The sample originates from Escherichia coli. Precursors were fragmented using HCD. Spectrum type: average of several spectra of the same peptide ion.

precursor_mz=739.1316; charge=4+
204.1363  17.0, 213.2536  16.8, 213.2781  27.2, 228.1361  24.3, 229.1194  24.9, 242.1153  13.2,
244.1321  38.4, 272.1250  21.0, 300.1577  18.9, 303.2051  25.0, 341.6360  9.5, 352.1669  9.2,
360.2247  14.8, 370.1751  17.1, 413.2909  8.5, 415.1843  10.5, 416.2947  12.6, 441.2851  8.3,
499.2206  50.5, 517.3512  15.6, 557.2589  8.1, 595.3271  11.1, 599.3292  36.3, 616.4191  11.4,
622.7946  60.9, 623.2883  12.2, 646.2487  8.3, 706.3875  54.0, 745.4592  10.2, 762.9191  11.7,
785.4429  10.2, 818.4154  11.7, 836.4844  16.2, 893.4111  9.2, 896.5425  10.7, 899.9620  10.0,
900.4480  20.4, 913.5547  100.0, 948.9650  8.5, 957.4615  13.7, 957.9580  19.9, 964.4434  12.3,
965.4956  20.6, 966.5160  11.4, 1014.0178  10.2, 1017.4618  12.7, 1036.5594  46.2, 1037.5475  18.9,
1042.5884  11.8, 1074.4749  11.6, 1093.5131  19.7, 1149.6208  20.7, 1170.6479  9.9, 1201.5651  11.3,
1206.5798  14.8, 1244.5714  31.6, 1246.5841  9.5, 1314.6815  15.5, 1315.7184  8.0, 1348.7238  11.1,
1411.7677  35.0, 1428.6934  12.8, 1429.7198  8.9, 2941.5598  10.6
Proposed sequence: (+58.01)-LGNTRPC(+57.02)TTADLALPGSQEPAEVTLRK, secure, 99%
Modified residues: carboxymethylation on the N-terminus and carbamidomethylation on C7; Formula: C124H209N37O44S; Calculated mass: 2952.4975 Da; Protein: Anaerobic glycerol-3-phosphate dehydrogenase subunit A (glpA, P0A9C0); Location: 373-399; Order not shown by the fragments: L1-G2, N3-D11, L12-A13, G16-S17, P20-A21, R26-K27
Matched peaks:
204.1363  17.0 (?), 213.2536  16.8 (?), 213.2781  27.2 (?), 228.1361  24.3 (?), 229.1194  24.9 (b2), 242.1153  13.2 (int. PGS),
244.1321  38.4 (?), 272.1250  21.0 (?), 300.1577  18.9 (int. ADL), 303.2051  25.0 (y2), 341.6360  9.5 (?), 352.1669  9.2 (?),
360.2247  14.8 (?), 370.1751  17.1 (int. PGSQ), 413.2909  8.5 (?), 415.1843  10.5 (?), 416.2947  12.6 (y3), 441.2851  8.3 (?),
499.2206  50.5 (int. PGSQE), 517.3512  15.6 (y4), 557.2589  8.1 (b10-NH3++), 595.3271  11.1 (?), 599.3292  36.3 (?), 616.4191  11.4 (y5),
622.7946  60.9 (?), 623.2883  12.2 (b11++), 646.2487  8.3 (int. PC(+57.02)TTAD), 706.3875  54.0 (y13++), 745.4592  10.2 (y6), 762.9191  11.7 (y14++),
785.4429  10.2 (?), 818.4154  11.7 (?), 836.4844  16.2 (?), 893.4111  9.2 (?), 896.5425  10.7 (y8-NH3), 899.9620  10.0 (?),
900.4480  20.4 (?), 913.5547  100.0 (y8), 948.9650  8.5 (?), 957.4615  13.7 (?), 957.9580  19.9 (?), 964.4434  12.3 (?),
965.4956  20.6 (?), 966.5160  11.4 (?), 1014.0178  10.2 (?), 1017.4618  12.7 (?), 1036.5594  46.2 (?), 1037.5475  18.9 (?),
1042.5884  11.8 (y9), 1074.4749  11.6 (?), 1093.5131  19.7 (?), 1149.6208  20.7 (?), 1170.6479  9.9 (y10), 1201.5651  11.3 (?),
1206.5798  14.8 (?), 1244.5714  31.6 (?), 1246.5841  9.5 (?), 1314.6815  15.5 (y12), 1315.7184  8.0 (?), 1348.7238  11.1 (?),
1411.7677  35.0 (y13), 1428.6934  12.8 (?), 1429.7198  8.9 (b13), 2941.5598  10.6 (?)